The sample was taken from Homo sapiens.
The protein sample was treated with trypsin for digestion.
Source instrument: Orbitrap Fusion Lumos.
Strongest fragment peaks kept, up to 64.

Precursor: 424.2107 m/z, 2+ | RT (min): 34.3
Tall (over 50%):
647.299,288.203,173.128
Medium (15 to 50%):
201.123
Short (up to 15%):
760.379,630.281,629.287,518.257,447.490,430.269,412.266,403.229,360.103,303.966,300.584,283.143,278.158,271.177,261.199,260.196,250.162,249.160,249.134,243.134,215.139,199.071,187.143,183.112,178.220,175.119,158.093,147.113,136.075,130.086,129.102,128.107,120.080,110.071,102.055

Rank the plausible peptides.
SLEDDIR (confident)

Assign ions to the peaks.
E immonium at 102.055; y1-NH3 at 158.093; a2 at 173.128; y1 at 175.119; b2-H2O at 183.112; b2 at 201.123; int LE-CO at 215.139; int LE at 243.134; y2-NH3 at 271.177; y2 at 288.203; int EDD at 360.103; y3 at 403.229; y4 at 518.257; y5-H2O at 629.287; y5 at 647.299; y6 at 760.379